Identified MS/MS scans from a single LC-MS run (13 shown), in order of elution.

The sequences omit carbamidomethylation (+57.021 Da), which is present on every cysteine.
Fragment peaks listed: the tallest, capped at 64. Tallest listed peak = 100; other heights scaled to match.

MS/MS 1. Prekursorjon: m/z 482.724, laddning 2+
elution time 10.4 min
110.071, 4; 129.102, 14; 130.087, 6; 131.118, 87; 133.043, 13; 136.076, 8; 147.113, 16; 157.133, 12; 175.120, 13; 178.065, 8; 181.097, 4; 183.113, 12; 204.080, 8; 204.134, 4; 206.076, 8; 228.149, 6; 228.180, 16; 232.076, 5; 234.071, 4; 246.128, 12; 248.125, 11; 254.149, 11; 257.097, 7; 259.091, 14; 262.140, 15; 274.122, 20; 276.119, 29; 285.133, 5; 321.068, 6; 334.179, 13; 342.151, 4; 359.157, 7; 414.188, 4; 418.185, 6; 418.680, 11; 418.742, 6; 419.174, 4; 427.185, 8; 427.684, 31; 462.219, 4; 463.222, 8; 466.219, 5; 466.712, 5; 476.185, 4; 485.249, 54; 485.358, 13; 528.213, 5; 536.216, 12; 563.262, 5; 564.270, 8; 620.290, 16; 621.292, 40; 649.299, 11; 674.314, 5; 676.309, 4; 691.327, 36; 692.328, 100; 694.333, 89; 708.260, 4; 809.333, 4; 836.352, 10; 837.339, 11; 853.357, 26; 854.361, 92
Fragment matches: {"147.113": "y1", "262.140": "y2", "462.219": "y4", "563.262": "y5", "620.290": "y6", "691.327": "y7", "274.122": "b2", "129.102": "y1-H2O", "130.087": "y1-NH3", "246.128": "a2", "133.043": "imm(C(cam))"}
Call: LCAGTEADK (prob. 0.90)

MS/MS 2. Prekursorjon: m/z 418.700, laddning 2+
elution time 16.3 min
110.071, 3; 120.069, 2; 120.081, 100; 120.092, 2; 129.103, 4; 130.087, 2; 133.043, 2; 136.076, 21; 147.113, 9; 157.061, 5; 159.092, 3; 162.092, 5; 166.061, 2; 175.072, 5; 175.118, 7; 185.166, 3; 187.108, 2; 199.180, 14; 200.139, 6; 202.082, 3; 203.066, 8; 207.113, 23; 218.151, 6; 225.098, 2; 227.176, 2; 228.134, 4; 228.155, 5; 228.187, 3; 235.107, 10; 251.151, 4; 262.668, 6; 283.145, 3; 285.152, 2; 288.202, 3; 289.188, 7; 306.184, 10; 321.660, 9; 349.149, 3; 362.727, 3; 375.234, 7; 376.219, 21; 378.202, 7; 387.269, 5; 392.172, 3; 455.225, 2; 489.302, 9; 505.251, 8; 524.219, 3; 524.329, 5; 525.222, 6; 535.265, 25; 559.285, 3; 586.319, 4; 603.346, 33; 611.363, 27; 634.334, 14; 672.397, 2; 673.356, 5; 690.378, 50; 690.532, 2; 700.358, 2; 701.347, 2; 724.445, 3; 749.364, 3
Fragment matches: {"175.118": "y1", "288.202": "y2", "375.234": "y3", "535.265": "y4", "634.334": "y5", "749.364": "y6", "203.066": "b2", "175.072": "a2", "133.043": "imm(C(cam))"}
Call: SDVCSLR (prob. 0.90)
Probable co-eluting peptide: FSNISAAK (2+, m/z 419.23): y1 147.113, y2 218.151, b2 235.107, y3 289.188, b3 349.149, y4 376.219, y5 489.302, y6 603.346, y7 690.378

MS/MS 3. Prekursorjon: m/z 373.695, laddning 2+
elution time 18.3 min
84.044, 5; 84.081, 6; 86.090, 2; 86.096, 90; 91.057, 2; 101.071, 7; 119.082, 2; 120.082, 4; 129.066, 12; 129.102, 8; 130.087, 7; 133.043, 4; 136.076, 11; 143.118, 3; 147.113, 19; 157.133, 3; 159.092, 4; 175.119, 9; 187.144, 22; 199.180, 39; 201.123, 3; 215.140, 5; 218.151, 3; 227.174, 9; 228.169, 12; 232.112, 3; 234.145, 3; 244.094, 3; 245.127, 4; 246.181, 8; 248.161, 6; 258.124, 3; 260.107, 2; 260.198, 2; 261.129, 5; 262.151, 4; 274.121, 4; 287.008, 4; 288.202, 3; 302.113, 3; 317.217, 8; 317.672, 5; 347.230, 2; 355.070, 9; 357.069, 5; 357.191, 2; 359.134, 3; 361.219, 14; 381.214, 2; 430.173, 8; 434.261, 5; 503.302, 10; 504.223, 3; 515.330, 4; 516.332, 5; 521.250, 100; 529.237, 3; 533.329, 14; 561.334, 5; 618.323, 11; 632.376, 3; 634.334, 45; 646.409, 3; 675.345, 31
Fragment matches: {"147.113": "y1", "246.181": "y2", "317.217": "y3", "503.302": "y4", "618.323": "y5", "675.345": "y6", "129.066": "b2", "244.094": "b3", "430.173": "b4", "129.102": "y1-H2O", "130.087": "y1-NH3", "228.169": "y2-H2O", "101.071": "a2", "84.081": "imm(K-NH3)", "159.092": "imm(W)"}
Call: AGDWAVK (prob. 0.99)
Probable co-eluting peptide: TLVSVTK (2+, m/z 374.23): b2 215.140, y2 248.161, y3 347.230, y4 434.261, y5 533.329, y6 646.409

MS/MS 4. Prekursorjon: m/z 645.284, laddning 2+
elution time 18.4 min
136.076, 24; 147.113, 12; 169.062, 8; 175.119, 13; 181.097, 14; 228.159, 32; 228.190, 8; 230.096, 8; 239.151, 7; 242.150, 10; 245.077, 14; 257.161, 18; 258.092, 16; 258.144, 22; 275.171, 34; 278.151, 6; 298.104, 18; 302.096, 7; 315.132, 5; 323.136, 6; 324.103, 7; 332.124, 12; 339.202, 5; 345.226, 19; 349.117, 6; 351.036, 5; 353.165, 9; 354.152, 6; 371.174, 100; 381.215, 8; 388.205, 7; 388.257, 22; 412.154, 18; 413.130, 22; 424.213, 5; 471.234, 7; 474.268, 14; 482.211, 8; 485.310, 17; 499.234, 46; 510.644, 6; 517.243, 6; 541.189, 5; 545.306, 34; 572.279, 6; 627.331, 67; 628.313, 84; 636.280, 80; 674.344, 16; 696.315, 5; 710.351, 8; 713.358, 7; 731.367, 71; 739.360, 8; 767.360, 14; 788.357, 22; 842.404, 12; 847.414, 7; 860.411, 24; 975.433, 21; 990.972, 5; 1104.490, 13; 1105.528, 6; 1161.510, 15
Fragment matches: {"175.119": "y1", "345.226": "y3", "474.268": "y4", "545.306": "y5", "674.344": "y6", "731.367": "y7", "860.411": "y8", "975.433": "y9", "1104.490": "y10", "1161.510": "y11", "315.132": "b3", "713.358": "y7-H2O", "842.404": "y8-H2O", "169.062": "b2-NH3", "298.104": "b3-NH3", "412.154": "b4-H2O", "413.130": "b4-NH3", "541.189": "b5-H2O", "636.280": "prec-H2O 2+", "302.096": "internal GED"}
Call: QGEDEGEAEGLR (prob. 0.99)

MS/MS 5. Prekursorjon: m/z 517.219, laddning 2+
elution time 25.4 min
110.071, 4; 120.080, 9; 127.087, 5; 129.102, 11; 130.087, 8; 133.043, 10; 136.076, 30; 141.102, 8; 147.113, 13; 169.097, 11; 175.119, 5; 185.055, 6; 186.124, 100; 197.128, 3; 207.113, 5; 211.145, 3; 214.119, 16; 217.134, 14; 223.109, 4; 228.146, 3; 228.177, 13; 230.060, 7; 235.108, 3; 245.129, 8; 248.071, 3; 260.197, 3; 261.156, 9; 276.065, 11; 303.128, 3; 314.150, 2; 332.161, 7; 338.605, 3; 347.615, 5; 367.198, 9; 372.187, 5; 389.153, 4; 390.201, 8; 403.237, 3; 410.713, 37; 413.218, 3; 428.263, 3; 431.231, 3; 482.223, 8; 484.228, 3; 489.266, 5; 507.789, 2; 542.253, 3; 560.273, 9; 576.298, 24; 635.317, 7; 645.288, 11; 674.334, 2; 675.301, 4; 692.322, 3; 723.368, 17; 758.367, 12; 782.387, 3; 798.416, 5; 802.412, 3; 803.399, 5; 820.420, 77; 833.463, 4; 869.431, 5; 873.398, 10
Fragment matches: {"147.113": "y1", "367.198": "y3", "482.223": "y4", "645.288": "y5", "758.367": "y6", "873.398": "y7", "276.065": "b2", "389.153": "b3", "129.102": "y1-H2O", "130.087": "y1-NH3", "133.043": "a1", "248.071": "a2", "136.076": "imm(Y)"}
Call: CDLYDGYK (prob. 0.99)
Probable co-eluting peptide: NVPFSVENK (2+, m/z 517.27): b2 214.119, y2 261.156, y3 390.201, y4 489.266, y5 576.298, y6 723.368, y7 820.420

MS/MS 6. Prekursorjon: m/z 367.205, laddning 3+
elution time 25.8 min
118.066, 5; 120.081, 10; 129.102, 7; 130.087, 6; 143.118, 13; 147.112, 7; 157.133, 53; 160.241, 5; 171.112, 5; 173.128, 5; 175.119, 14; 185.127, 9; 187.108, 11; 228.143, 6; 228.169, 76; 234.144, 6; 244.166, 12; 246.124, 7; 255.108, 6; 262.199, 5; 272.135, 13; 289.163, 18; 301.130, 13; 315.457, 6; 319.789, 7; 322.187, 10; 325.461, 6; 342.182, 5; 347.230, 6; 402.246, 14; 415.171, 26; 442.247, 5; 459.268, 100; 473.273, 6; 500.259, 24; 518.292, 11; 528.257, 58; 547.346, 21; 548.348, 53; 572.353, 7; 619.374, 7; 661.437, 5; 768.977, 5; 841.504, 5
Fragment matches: {"175.119": "y1", "289.163": "y2", "402.246": "y3", "459.268": "y4", "572.353": "y5", "301.130": "b2", "415.171": "b4", "528.257": "b5", "272.135": "y2-NH3", "500.259": "a5"}
Call: HYGGLIGLNR (prob. 0.99)

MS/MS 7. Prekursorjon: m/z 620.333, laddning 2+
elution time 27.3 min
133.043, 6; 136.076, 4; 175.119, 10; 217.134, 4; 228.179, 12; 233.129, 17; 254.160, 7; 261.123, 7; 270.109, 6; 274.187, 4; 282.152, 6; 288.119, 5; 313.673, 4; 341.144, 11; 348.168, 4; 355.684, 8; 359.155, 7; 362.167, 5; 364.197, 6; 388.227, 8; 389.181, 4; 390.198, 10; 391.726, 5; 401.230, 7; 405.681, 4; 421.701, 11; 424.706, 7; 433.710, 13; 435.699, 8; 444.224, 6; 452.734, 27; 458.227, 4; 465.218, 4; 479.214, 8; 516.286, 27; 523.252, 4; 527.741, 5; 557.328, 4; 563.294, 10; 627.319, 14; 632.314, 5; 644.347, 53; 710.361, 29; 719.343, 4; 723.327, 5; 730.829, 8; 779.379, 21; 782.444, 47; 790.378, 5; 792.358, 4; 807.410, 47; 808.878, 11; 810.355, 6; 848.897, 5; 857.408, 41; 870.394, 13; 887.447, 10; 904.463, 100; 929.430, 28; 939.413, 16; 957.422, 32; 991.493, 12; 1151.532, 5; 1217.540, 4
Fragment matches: {"557.328": "y5", "782.444": "y8", "391.726": "y8 2+", "288.119": "b3", "359.155": "b4", "458.227": "b5", "270.109": "b3-H2O", "341.144": "b4-H2O"}
Call: GETAVPGAPEALK (prob. 0.90)

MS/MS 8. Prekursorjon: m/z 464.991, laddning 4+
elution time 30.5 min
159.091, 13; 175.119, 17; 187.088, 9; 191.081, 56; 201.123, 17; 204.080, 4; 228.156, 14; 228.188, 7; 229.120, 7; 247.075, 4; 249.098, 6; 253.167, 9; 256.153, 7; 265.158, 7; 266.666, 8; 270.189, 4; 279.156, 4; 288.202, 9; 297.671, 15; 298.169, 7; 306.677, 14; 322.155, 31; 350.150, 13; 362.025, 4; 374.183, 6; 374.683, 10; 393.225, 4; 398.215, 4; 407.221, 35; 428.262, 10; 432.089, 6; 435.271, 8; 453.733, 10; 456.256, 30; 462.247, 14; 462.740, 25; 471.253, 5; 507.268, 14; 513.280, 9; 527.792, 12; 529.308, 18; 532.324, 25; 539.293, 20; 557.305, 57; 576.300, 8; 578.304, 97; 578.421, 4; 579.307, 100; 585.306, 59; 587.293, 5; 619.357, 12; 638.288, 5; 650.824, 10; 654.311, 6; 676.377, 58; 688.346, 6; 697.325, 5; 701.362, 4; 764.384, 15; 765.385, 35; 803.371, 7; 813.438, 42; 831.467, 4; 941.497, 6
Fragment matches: {"175.119": "y1", "288.202": "y2", "435.271": "y3", "532.324": "y4", "266.666": "y4 2+", "619.357": "y5", "676.377": "y6", "813.438": "y7", "407.221": "y7 2+", "941.497": "y8", "471.253": "y8 2+", "527.792": "y9 2+", "585.306": "y10 2+", "650.824": "y11 2+", "270.189": "b2", "456.256": "b4", "557.305": "b5", "279.156": "b5 2+", "688.346": "b6", "803.371": "b7", "398.215": "y7-H2O 2+", "462.247": "y8-H2O 2+", "462.740": "y8-NH3 2+", "576.300": "y10-H2O 2+", "253.167": "b2-NH3", "539.293": "b5-H2O", "654.311": "b12-H2O 2+", "428.262": "a4", "529.308": "a5", "201.123": "internal DL-CO", "229.120": "internal DL", "247.075": "internal MD"}
Call: LRGETMDLQHGSPFLR (prob. 0.99)

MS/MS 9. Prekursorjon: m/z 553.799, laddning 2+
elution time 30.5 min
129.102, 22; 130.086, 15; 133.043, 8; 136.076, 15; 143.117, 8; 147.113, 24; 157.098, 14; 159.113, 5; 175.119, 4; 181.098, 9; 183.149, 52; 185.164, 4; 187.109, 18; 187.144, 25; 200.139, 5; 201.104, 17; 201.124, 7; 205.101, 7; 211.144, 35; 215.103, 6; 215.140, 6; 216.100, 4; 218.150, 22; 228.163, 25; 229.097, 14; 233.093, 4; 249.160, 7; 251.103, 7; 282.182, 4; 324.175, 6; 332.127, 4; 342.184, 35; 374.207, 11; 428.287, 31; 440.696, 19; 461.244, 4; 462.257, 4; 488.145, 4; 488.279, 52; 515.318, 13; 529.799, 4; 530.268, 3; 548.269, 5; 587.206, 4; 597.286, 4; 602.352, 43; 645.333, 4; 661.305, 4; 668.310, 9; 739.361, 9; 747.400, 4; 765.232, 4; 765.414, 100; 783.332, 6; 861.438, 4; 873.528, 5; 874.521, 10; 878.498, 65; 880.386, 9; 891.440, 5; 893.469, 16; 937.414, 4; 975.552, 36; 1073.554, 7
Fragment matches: {"147.113": "y1", "218.150": "y2", "428.287": "y4", "515.318": "y5", "602.352": "y6", "765.414": "y7", "878.498": "y8", "975.552": "y9", "488.279": "y9 2+", "229.097": "b2", "342.184": "b3", "129.102": "y1-H2O", "130.086": "y1-NH3", "200.139": "y2-H2O", "201.124": "y2-NH3", "249.160": "y5-H2O 2+", "747.400": "y7-H2O", "374.207": "y7-H2O 2+", "324.175": "b3-H2O", "661.305": "b6-H2O", "201.104": "a2", "183.149": "internal PL-CO", "211.144": "internal PL", "233.093": "internal YS-H2O", "251.103": "internal YS", "282.182": "internal PIA", "548.269": "internal PLYSS", "136.076": "imm(Y)"}
Call: MPLYSSPIAK (prob. 0.99)

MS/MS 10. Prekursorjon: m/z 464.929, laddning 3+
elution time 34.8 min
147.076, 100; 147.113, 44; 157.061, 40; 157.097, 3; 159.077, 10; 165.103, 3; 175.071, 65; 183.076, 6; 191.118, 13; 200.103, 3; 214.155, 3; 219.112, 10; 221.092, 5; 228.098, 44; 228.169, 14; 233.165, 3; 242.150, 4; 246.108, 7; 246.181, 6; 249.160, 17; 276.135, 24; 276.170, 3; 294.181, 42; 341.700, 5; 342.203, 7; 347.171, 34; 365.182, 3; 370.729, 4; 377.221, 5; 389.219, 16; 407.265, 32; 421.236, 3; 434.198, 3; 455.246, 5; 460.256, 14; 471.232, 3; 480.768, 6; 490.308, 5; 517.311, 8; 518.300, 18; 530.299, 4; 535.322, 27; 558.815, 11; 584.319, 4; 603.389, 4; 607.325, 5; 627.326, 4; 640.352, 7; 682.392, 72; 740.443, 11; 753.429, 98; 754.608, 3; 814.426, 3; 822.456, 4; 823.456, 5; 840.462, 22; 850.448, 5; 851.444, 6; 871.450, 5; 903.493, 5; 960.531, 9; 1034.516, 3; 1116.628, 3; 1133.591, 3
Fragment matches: {"147.113": "y1", "246.181": "y2", "377.221": "y3", "490.308": "y4", "603.389": "y5", "740.443": "y6", "370.729": "y6 2+", "960.531": "y8", "480.768": "y8 2+", "530.299": "y9 2+", "1116.628": "y10", "558.815": "y10 2+", "640.352": "y11 2+", "228.169": "y2-H2O", "249.160": "a2"}
Call: IYGVGYHLIMVK (prob. 0.90)
Probable co-eluting peptide: SSAFQLFK (2+, m/z 464.25): b2 175.071, b3 246.108, y2 294.181, y3 407.265, y4 535.322, y5 682.392, y6 753.429, y7 840.462

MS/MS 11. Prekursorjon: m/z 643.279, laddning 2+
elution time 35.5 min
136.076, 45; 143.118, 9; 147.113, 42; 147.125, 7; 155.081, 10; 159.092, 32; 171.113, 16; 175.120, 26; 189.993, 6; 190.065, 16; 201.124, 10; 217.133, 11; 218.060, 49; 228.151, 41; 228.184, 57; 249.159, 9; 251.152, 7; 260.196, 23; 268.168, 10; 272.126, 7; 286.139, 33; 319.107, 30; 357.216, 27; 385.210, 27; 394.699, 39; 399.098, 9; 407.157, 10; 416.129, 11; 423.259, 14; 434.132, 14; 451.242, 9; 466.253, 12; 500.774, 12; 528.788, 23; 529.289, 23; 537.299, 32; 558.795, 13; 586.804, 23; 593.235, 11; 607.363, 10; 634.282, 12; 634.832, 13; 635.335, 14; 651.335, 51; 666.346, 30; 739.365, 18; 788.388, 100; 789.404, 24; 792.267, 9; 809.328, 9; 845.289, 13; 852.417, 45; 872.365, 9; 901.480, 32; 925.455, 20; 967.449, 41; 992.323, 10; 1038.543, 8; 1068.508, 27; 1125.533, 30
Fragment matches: {"147.113": "y1", "260.196": "y2", "423.259": "y3", "537.299": "y4", "666.346": "y5", "852.417": "y6", "967.449": "y7", "1068.508": "y8", "1125.533": "y9", "218.060": "b2", "319.107": "b3", "434.132": "b4", "416.129": "b4-H2O", "845.289": "b7-H2O", "190.065": "a2", "634.282": "prec-H2O 2+", "407.157": "internal ENY", "593.235": "internal WENY", "136.076": "imm(Y)", "159.092": "imm(W)"}
Call: CGTDWENYIK (prob. 0.99)

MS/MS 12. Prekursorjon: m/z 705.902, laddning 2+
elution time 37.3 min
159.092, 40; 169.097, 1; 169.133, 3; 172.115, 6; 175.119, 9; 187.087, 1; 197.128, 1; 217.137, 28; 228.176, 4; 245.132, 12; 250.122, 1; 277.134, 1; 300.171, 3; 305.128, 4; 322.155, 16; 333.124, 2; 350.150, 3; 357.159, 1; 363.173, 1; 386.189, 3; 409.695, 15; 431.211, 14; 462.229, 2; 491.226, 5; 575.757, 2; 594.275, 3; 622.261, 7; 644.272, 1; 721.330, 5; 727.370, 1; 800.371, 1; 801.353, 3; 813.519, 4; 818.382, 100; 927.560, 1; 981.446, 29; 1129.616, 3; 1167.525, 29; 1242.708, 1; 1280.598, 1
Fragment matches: {"175.119": "y1", "813.519": "y7", "927.560": "y8", "1129.616": "y10", "1242.708": "y11", "169.097": "b2"}
Call: APIDSNPITLTIR (prob. 0.90)

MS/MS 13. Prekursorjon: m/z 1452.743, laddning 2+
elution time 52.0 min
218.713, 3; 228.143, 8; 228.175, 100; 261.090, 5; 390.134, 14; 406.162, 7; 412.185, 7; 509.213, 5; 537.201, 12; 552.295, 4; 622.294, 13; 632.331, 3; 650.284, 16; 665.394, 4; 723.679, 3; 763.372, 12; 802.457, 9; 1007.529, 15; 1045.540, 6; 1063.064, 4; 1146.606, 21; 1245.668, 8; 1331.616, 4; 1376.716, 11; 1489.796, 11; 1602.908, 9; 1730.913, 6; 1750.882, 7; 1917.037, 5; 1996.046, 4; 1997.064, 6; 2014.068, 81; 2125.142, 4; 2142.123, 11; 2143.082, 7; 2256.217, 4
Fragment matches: {"665.394": "y5", "802.457": "y6", "1045.540": "y8", "1146.606": "y9", "1245.668": "y10", "1376.716": "y11", "1489.796": "y12", "1602.908": "y13", "1730.913": "y14", "1917.037": "y16", "2014.068": "y17", "1007.529": "y17 2+", "2142.123": "y18", "261.090": "b2", "390.134": "b3", "537.201": "b4", "650.284": "b5", "763.372": "b6", "1996.046": "y17-H2O", "1997.064": "y17-NH3", "1063.064": "y18-NH3 2+", "622.294": "a5", "406.162": "internal EEF", "412.185": "internal QPGE"}
Call: MEEFLLQPGEQILMVTGWHTLYLR (prob. 0.99)

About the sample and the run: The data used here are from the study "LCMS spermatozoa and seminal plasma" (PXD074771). The sample is from Equus caballus. Paired proteomic comparison of seminal plasma and spermatozoa fractions obtained from the same ejaculates of adult stallions. The aim is to compare abundance-based functional specialization between the two semen compartments. Ejaculates separated into seminal plasma and sperm pellet; proteins digested and analysed by Vanquish nanoLC with Orbitrap Exploris 240 in DDA mode; Sequest HT search against horse UniProt proteome, 1% FDR. The sample: material: spermatozoa (semen pellet). The digesting enzyme was trypsin. For these spectra the fragmentation method was HCD.